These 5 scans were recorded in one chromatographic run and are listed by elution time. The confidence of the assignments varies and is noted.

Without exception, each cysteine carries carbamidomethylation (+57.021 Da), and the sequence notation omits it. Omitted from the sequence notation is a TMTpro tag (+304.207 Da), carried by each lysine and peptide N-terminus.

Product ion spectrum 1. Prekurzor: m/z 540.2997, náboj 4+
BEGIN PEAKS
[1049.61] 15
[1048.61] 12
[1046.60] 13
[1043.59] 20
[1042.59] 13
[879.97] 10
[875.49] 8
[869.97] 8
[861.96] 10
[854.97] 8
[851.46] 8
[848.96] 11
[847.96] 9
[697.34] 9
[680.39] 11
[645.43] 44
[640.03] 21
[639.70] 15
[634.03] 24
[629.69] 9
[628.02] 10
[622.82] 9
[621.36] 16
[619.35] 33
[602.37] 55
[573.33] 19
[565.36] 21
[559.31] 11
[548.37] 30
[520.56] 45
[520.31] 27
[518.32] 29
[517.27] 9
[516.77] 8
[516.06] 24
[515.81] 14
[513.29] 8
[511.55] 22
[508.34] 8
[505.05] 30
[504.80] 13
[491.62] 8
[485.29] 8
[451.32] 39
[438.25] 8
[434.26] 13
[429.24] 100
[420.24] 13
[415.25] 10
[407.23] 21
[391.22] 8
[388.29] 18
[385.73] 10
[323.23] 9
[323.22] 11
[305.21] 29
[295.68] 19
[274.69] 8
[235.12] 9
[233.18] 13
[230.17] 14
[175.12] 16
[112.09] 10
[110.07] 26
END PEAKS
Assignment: ERPTS[+79.9663]PAPHRPPK
Probability correct: 0.85
Next best: ERPT[+79.9663]SPAPHRPPK, probability 0.15
Elemental formula: C80[13C]14H155N24[15N]4O27P
Precursor error: -0.4 ppm
Cleavages seen: 7 of 12
Source protein: NAD-dependent protein deacylase sirtuin-6 (SIRT6, Q8N6T7)
Peaks accounted for (first sequence):
BEGIN PEAKS
[1049.61] 15 <unassigned>
[1048.61] 12 <unassigned>
[1046.60] 13 <unassigned>
[1043.59] 20 <unassigned>
[1042.59] 13 <unassigned>
[879.97] 10 <unassigned>
[875.49] 8 <unassigned>
[869.97] 8 <unassigned>
[861.96] 10 <unassigned>
[854.97] 8 <unassigned>
[851.46] 8 <unassigned>
[848.96] 11 <unassigned>
[847.96] 9 <unassigned>
[697.34] 9 <unassigned>
[680.39] 11 <unassigned>
[645.43] 44 <y3>
[640.03] 21 <unassigned>
[639.70] 15 <unassigned>
[634.03] 24 <unassigned>
[629.69] 9 <unassigned>
[628.02] 10 <unassigned>
[622.82] 9 <unassigned>
[621.36] 16 <unassigned>
[619.35] 33 <unassigned>
[602.37] 55 <y8++>
[573.33] 19 <b2-NH3>
[565.36] 21 <unassigned>
[559.31] 11 <internal-PAPHR>
[548.37] 30 <y2>
[520.56] 45 <unassigned>
[520.31] 27 <unassigned>
[518.32] 29 <y6++>
[517.27] 9 <unassigned>
[516.77] 8 <unassigned>
[516.06] 24 <precursor-H3PO4++++ 13C>
[515.81] 14 <precursor-H3PO4++++>
[513.29] 8 <b7-H3PO4++>
[511.55] 22 <unassigned>
[508.34] 8 <unassigned>
[505.05] 30 <unassigned>
[504.80] 13 <unassigned>
[491.62] 8 <unassigned>
[485.29] 8 <unassigned>
[451.32] 39 <y1>
[438.25] 8 <unassigned>
[434.26] 13 <b1>
[429.24] 100 <b5-H3PO4++>
[420.24] 13 <unassigned>
[415.25] 10 <unassigned>
[407.23] 21 <unassigned>
[391.22] 8 <internal-PHR>
[388.29] 18 <unassigned>
[385.73] 10 <b4-H2O++>
[323.23] 9 <unassigned>
[323.22] 11 <y3++>
[305.21] 29 <tag ion>
[295.68] 19 <b2++>
[274.69] 8 <y2++>
[235.12] 9 <unassigned>
[233.18] 13 <unassigned>
[230.17] 14 <unassigned>
[175.12] 16 <unassigned>
[112.09] 10 <immonium R-NH3>
[110.07] 26 <immonium H>
END PEAKS

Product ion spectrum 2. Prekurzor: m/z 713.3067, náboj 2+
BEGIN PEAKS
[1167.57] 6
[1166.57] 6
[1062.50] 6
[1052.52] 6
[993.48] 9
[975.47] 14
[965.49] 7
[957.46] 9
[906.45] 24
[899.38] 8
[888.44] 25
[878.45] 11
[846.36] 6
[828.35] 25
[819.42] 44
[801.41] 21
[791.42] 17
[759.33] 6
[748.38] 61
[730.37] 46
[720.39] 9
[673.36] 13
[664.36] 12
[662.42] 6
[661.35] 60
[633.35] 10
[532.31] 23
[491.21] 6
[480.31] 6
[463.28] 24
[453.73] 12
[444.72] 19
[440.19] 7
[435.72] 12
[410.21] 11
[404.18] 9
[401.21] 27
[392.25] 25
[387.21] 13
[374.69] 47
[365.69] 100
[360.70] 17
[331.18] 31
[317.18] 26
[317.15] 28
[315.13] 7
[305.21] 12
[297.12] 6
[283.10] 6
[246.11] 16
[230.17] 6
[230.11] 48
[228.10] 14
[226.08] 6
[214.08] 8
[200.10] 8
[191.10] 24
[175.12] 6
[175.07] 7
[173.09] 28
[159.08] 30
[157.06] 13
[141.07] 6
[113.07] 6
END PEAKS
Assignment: SAS[+79.9663]ESASSSGTA
Probability correct: 0.99
Elemental formula: C46[13C]7H90N13[15N]2O28P
Precursor error: -0.3 ppm
Cleavages seen: 5 of 11
Source protein: Receptor expression-enhancing protein 1 (REEP1, Q9H902)
Peaks accounted for:
BEGIN PEAKS
[1167.57] 6 <unassigned>
[1166.57] 6 <unassigned>
[1062.50] 6 <unassigned>
[1052.52] 6 <unassigned>
[993.48] 9 <b8-H3PO4>
[975.47] 14 <unassigned>
[965.49] 7 <unassigned>
[957.46] 9 <unassigned>
[906.45] 24 <b7-H3PO4>
[899.38] 8 <b6-H2O>
[888.44] 25 <unassigned>
[878.45] 11 <unassigned>
[846.36] 6 <b5>
[828.35] 25 <b5-H2O>
[819.42] 44 <b6-H3PO4>
[801.41] 21 <unassigned>
[791.42] 17 <unassigned>
[759.33] 6 <b4>
[748.38] 61 <b5-H3PO4>
[730.37] 46 <unassigned>
[720.39] 9 <unassigned>
[673.36] 13 <unassigned>
[664.36] 12 <unassigned>
[662.42] 6 <unassigned>
[661.35] 60 <b4-H3PO4>
[633.35] 10 <unassigned>
[532.31] 23 <b3-H3PO4>
[491.21] 6 <y6-H2O>
[480.31] 6 <unassigned>
[463.28] 24 <b2>
[453.73] 12 <unassigned>
[444.72] 19 <unassigned>
[440.19] 7 <unassigned>
[435.72] 12 <unassigned>
[410.21] 11 <unassigned>
[404.18] 9 <y5-H2O>
[401.21] 27 <unassigned>
[392.25] 25 <b1>
[387.21] 13 <unassigned>
[374.69] 47 <unassigned>
[365.69] 100 <unassigned>
[360.70] 17 <unassigned>
[331.18] 31 <unassigned>
[317.18] 26 <unassigned>
[317.15] 28 <y4-H2O>
[315.13] 7 <unassigned>
[305.21] 12 <tag ion>
[297.12] 6 <unassigned>
[283.10] 6 <unassigned>
[246.11] 16 <internal-SAS>
[230.17] 6 <unassigned>
[230.11] 48 <y3-H2O>
[228.10] 14 <internal-SAS-H2O>
[226.08] 6 <unassigned>
[214.08] 8 <unassigned>
[200.10] 8 <unassigned>
[191.10] 24 <y2>
[175.12] 6 <unassigned>
[175.07] 7 <unassigned>
[173.09] 28 <y2-H2O>
[159.08] 30 <unassigned>
[157.06] 13 <unassigned>
[141.07] 6 <unassigned>
[113.07] 6 <unassigned>
END PEAKS

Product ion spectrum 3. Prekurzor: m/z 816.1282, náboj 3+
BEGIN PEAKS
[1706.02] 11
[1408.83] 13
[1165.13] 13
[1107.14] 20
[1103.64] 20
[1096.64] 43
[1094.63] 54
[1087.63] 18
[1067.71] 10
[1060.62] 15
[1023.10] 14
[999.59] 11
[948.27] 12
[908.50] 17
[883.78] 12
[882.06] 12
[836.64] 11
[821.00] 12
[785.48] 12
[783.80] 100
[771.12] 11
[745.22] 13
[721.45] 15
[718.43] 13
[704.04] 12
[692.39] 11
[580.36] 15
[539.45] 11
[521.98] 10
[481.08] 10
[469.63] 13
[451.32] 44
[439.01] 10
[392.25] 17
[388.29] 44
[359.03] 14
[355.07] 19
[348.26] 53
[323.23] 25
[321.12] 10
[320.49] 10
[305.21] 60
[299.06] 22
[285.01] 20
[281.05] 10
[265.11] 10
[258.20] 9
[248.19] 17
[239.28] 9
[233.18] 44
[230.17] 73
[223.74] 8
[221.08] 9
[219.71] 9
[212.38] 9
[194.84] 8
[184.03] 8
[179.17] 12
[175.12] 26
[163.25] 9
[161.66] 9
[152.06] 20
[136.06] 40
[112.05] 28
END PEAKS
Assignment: SKS[+79.9663]KDQAEEK
Probability correct: 0.85
Elemental formula: C78[13C]28H181N18[15N]8O35P
Precursor error: +0.2 ppm
Cleavages seen: 4 of 9
Source protein: Serine/arginine-rich splicing factor 4 (SRSF4, Q08170)
Peaks accounted for:
BEGIN PEAKS
[1706.02] 11 <unassigned>
[1408.83] 13 <unassigned>
[1165.13] 13 <unassigned>
[1107.14] 20 <unassigned>
[1103.64] 20 <unassigned>
[1096.64] 43 <unassigned>
[1094.63] 54 <unassigned>
[1087.63] 18 <unassigned>
[1067.71] 10 <unassigned>
[1060.62] 15 <unassigned>
[1023.10] 14 <unassigned>
[999.59] 11 <unassigned>
[948.27] 12 <unassigned>
[908.50] 17 <y5>
[883.78] 12 <unassigned>
[882.06] 12 <unassigned>
[836.64] 11 <unassigned>
[821.00] 12 <unassigned>
[785.48] 12 <unassigned>
[783.80] 100 <unassigned>
[771.12] 11 <unassigned>
[745.22] 13 <unassigned>
[721.45] 15 <unassigned>
[718.43] 13 <unassigned>
[704.04] 12 <unassigned>
[692.39] 11 <y3-NH3>
[580.36] 15 <y2>
[539.45] 11 <unassigned>
[521.98] 10 <unassigned>
[481.08] 10 <unassigned>
[469.63] 13 <unassigned>
[451.32] 44 <y1>
[439.01] 10 <unassigned>
[392.25] 17 <b1>
[388.29] 44 <unassigned>
[359.03] 14 <unassigned>
[355.07] 19 <unassigned>
[348.26] 53 <unassigned>
[323.23] 25 <unassigned>
[321.12] 10 <unassigned>
[320.49] 10 <unassigned>
[305.21] 60 <tag ion>
[299.06] 22 <unassigned>
[285.01] 20 <unassigned>
[281.05] 10 <unassigned>
[265.11] 10 <unassigned>
[258.20] 9 <unassigned>
[248.19] 17 <unassigned>
[239.28] 9 <unassigned>
[233.18] 44 <unassigned>
[230.17] 73 <unassigned>
[223.74] 8 <unassigned>
[221.08] 9 <unassigned>
[219.71] 9 <unassigned>
[212.38] 9 <unassigned>
[194.84] 8 <unassigned>
[184.03] 8 <unassigned>
[179.17] 12 <unassigned>
[175.12] 26 <unassigned>
[163.25] 9 <unassigned>
[161.66] 9 <unassigned>
[152.06] 20 <unassigned>
[136.06] 40 <unassigned>
[112.05] 28 <unassigned>
END PEAKS

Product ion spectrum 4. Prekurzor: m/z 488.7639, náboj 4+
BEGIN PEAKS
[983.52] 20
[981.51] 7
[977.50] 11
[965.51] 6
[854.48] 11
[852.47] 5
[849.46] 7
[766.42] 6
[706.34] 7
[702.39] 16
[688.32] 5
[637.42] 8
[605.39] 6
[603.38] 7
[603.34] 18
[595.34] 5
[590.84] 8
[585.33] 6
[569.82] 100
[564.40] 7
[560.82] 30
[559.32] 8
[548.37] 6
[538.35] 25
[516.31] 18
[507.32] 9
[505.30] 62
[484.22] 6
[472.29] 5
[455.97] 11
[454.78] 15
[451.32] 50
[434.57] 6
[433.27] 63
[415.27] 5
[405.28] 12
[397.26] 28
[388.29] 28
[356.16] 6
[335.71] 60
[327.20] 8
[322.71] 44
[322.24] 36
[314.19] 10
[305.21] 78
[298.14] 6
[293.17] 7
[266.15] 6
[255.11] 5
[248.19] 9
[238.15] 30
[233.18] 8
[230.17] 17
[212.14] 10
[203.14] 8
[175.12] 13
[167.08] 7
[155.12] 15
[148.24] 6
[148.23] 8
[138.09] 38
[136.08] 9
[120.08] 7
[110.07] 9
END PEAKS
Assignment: QT[+79.9663]SIETDRVSK
Probability correct: 0.75
Next best: QTS[+79.9663]IETDRVSK, probability 0.25
Source protein: Rab5 GDP/GTP exchange factor (RABGEF1, Q9UJ41)
Peaks accounted for (first sequence):
BEGIN PEAKS
[983.52] 20 <unassigned>
[981.51] 7 <unassigned>
[977.50] 11 <unassigned>
[965.51] 6 <unassigned>
[854.48] 11 <unassigned>
[852.47] 5 <unassigned>
[849.46] 7 <unassigned>
[766.42] 6 <unassigned>
[706.34] 7 <unassigned>
[702.39] 16 <unassigned>
[688.32] 5 <unassigned>
[637.42] 8 <y3>
[605.39] 6 <unassigned>
[603.38] 7 <unassigned>
[603.34] 18 <b3-H3PO4>
[595.34] 5 <unassigned>
[590.84] 8 <unassigned>
[585.33] 6 <unassigned>
[569.82] 100 <y7++>
[564.40] 7 <unassigned>
[560.82] 30 <y7-H2O++>
[559.32] 8 <unassigned>
[548.37] 6 <unassigned>
[538.35] 25 <y2>
[516.31] 18 <b2-H3PO4>
[507.32] 9 <unassigned>
[505.30] 62 <y6++>
[484.22] 6 <unassigned>
[472.29] 5 <unassigned>
[455.97] 11 <unassigned>
[454.78] 15 <y5++>
[451.32] 50 <y1>
[434.57] 6 <unassigned>
[433.27] 63 <b1>
[415.27] 5 <unassigned>
[405.28] 12 <a1>
[397.26] 28 <y4++>
[388.29] 28 <unassigned>
[356.16] 6 <unassigned>
[335.71] 60 <unassigned>
[327.20] 8 <unassigned>
[322.71] 44 <unassigned>
[322.24] 36 <unassigned>
[314.19] 10 <unassigned>
[305.21] 78 <tag ion>
[298.14] 6 <unassigned>
[293.17] 7 <unassigned>
[266.15] 6 <unassigned>
[255.11] 5 <unassigned>
[248.19] 9 <unassigned>
[238.15] 30 <unassigned>
[233.18] 8 <unassigned>
[230.17] 17 <unassigned>
[212.14] 10 <unassigned>
[203.14] 8 <unassigned>
[175.12] 13 <unassigned>
[167.08] 7 <unassigned>
[155.12] 15 <unassigned>
[148.24] 6 <unassigned>
[148.23] 8 <unassigned>
[138.09] 38 <unassigned>
[136.08] 9 <unassigned>
[120.08] 7 <unassigned>
[110.07] 9 <unassigned>
END PEAKS

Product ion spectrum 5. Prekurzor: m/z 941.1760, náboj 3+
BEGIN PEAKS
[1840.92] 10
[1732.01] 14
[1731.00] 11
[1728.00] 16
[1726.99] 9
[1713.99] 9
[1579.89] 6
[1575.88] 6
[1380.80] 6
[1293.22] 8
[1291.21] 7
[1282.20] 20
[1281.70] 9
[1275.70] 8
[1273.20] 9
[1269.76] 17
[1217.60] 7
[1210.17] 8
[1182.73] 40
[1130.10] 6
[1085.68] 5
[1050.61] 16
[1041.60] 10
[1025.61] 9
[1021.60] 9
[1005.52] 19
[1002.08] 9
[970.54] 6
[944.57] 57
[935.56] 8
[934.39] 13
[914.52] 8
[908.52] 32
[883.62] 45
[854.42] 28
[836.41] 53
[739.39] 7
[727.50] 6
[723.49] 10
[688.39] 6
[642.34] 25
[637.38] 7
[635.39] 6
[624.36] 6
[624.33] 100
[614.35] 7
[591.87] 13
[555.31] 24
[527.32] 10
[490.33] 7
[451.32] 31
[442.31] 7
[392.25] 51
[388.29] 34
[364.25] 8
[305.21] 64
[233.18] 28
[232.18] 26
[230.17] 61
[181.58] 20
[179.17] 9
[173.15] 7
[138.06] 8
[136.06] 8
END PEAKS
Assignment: SYS[+79.9663]PDGKESPSDKK
Probability correct: 0.98
Elemental formula: C96[13C]28H202N21[15N]8O41P
Precursor error: +0.3 ppm
Cleavages seen: 10 of 13
Source protein: Matrin-3 (MATR3, P43243)
Peaks accounted for:
BEGIN PEAKS
[1840.92] 10 <b12-H3PO4>
[1732.01] 14 <unassigned>
[1731.00] 11 <unassigned>
[1728.00] 16 <unassigned>
[1726.99] 9 <unassigned>
[1713.99] 9 <unassigned>
[1579.89] 6 <unassigned>
[1575.88] 6 <unassigned>
[1380.80] 6 <y7-H2O>
[1293.22] 8 <unassigned>
[1291.21] 7 <unassigned>
[1282.20] 20 <unassigned>
[1281.70] 9 <unassigned>
[1275.70] 8 <unassigned>
[1273.20] 9 <unassigned>
[1269.76] 17 <y6>
[1217.60] 7 <unassigned>
[1210.17] 8 <unassigned>
[1182.73] 40 <y5>
[1130.10] 6 <unassigned>
[1085.68] 5 <y4>
[1050.61] 16 <y11++>
[1041.60] 10 <y11-H2O++>
[1025.61] 9 <unassigned>
[1021.60] 9 <unassigned>
[1005.52] 19 <unassigned>
[1002.08] 9 <y10++>
[970.54] 6 <unassigned>
[944.57] 57 <y9++>
[935.56] 8 <y9-H2O++>
[934.39] 13 <b5>
[914.52] 8 <unassigned>
[908.52] 32 <precursor-H3PO4+++>
[883.62] 45 <y2>
[854.42] 28 <unassigned>
[836.41] 53 <b5-H3PO4>
[739.39] 7 <unassigned>
[727.50] 6 <unassigned>
[723.49] 10 <unassigned>
[688.39] 6 <unassigned>
[642.34] 25 <unassigned>
[637.38] 7 <unassigned>
[635.39] 6 <y6++>
[624.36] 6 <unassigned>
[624.33] 100 <b3-H3PO4>
[614.35] 7 <unassigned>
[591.87] 13 <y5++>
[555.31] 24 <b2>
[527.32] 10 <a2>
[490.33] 7 <internal-GK>
[451.32] 31 <y1>
[442.31] 7 <y2++>
[392.25] 51 <b1>
[388.29] 34 <unassigned>
[364.25] 8 <a1>
[305.21] 64 <tag ion>
[233.18] 28 <unassigned>
[232.18] 26 <unassigned>
[230.17] 61 <unassigned>
[181.58] 20 <unassigned>
[179.17] 9 <unassigned>
[173.15] 7 <unassigned>
[138.06] 8 <unassigned>
[136.06] 8 <unassigned>
END PEAKS

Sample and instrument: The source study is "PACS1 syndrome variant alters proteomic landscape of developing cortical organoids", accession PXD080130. Organism of origin: Homo sapiens. Recorded for this sample: material: cortical organoids. Proteins were proteolysed with trypsin. Spectra were recorded on Orbitrap Fusion Lumos using HCD fragmentation.